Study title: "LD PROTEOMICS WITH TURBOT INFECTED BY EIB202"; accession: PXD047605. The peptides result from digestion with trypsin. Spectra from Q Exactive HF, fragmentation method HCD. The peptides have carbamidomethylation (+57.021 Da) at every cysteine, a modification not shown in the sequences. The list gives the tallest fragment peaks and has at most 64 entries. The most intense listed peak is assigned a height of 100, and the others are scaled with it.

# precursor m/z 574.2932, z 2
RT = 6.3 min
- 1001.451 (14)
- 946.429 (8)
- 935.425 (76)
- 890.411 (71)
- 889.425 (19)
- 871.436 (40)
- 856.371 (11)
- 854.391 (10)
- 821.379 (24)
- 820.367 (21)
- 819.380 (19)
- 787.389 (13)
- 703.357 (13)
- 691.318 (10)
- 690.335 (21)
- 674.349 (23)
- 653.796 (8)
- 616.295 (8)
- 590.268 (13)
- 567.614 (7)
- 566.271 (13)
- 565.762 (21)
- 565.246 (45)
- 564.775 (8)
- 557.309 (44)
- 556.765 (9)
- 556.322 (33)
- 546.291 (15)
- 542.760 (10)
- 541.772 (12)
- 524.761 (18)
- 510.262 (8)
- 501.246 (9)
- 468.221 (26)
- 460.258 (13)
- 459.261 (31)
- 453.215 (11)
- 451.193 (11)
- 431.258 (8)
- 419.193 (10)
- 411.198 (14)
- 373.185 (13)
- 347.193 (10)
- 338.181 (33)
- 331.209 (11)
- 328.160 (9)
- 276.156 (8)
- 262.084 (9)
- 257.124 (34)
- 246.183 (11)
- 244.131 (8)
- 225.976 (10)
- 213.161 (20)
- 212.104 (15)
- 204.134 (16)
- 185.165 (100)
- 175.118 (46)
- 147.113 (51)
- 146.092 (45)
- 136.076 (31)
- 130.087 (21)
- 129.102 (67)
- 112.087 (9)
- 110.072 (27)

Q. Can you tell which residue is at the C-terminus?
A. That is lysine (K).

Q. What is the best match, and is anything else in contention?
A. VINM[+15.9949]QDANVK, 99%

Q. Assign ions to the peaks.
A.
147.113 y1
246.183 y2
431.258 y4
546.291 y5
674.349 y6
821.379 y7
411.198 y7 2+
935.425 y8
468.221 y8 2+
524.761 y9 2+
213.161 b2
129.102 y1-H2O
130.087 y1-NH3
871.436 y8-CH4SO
185.165 a2

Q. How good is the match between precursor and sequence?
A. The calculated m/z comes out at 574.2924, for an error of +1.3 ppm.

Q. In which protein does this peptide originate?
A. Mitochondrial import receptor subunit TOM70 (tomm70a, A0A8D3CAE4), residues 328 to 337; it is shared, with other genes numbering 1.

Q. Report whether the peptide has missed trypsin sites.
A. None were missed.

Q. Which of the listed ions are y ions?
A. y1, y2, y4, y5, y6, y7, y8 and y9.